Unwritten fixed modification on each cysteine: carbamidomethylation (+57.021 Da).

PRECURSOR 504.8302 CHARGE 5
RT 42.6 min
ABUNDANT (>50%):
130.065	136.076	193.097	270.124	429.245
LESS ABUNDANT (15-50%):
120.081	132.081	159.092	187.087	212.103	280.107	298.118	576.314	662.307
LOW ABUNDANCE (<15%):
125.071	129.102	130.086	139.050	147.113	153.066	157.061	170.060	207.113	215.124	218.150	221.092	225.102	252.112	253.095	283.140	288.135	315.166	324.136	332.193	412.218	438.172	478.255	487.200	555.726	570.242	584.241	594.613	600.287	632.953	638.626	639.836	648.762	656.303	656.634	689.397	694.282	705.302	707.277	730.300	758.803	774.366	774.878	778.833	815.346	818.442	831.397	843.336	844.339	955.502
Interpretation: EWGYADHNGPDHWHELFPNAK (prob. 99%)
Chemical formula: C116H150N32O33
Theoretical neutral mass: 2519.1043 Da
Mass error: +4.1 ppm
Intensity explained: 60%
Protein's organism: Bos taurus
Neutral mass: 2519.115 Da
Stretches of unproven order: E1-Y4, G9-W13
Assignments: 136.076 [Y immonium], 193.097 [int. GY-CO], 429.245 [y4], 120.081 [F immonium], 662.307 [y17+++], 159.092 [W immonium], 298.118 [b2-H2O], 576.314 [y5], 212.103 [int. PN], 129.102 [y1-H2O], 253.095 [int. DH], 147.113 [y1], 221.092 [int. GY], 218.150 [y2], 283.140 [int. PNA], 600.287 [y15+++], 130.086 [y1-NH3], 332.193 [y3], 689.397 [y6], 818.442 [y7], 288.135 [a2], 831.397 [y14++], 955.502 [y8], 252.112 [int. HN], 412.218 [y4-NH3], 478.255 [y8++], 638.626 [y16+++], 774.366 [y13++], 215.124 [y4++], 315.166 [y3-NH3], 438.172 [int. ADHN], 843.336 [b14-NH3++], 487.200 [b8++]

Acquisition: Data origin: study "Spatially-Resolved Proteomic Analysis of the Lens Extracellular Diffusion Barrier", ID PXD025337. Derived from Bos taurus. Laser capture microdissection of three cortical regions; soluble and insoluble fractions prepared; reduction, alkylation, Lys-C/trypsin digestion; LC-MS/MS on Q Exactive Plus. Digestion was done with trypsin. Fragmentation: HCD; instrument: Q Exactive Plus.